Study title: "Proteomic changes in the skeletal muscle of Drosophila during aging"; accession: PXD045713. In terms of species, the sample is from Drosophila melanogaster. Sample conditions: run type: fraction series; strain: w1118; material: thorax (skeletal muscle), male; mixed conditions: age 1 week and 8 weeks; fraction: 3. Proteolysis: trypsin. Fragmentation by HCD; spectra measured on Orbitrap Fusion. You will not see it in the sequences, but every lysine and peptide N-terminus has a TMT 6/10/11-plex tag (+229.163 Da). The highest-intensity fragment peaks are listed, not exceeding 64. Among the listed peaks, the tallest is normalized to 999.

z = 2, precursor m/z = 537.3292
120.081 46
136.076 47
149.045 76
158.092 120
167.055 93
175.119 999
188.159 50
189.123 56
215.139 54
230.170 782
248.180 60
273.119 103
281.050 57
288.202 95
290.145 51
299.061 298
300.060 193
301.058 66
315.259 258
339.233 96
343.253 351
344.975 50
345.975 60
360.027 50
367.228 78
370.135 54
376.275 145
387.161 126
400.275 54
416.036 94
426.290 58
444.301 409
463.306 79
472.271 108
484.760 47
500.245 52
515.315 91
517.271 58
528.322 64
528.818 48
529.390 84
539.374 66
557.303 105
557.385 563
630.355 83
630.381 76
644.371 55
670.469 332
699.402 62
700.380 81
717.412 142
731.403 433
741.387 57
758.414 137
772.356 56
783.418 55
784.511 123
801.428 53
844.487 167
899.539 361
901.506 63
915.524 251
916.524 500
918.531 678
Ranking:
* ITLLNDR, 0.45
* LTILNDR, 0.45
* LTLLNDR, 0.10
Measured neutral mass: 1072.644 Da
Interpreted peaks under the best match:
- y1, 175.119
- y2, 290.145
- y4, 517.271
- y5, 630.355
- y6, 731.403
- b1, 343.253
- b2, 444.301
- b3, 557.385
- b4, 670.469
- b5, 784.511
- b6, 899.539
- y1-NH3, 158.092
- y2-NH3, 273.119
- y3-NH3, 387.161
- y4-NH3, 500.245
- b2-H2O, 426.290
- b3-H2O, 539.374
- a1, 315.259
- a3, 529.390
- parent-H2O^2, 528.322
- parent-NH3^2, 528.818
- internal TL, 215.139
- intact tag, 230.170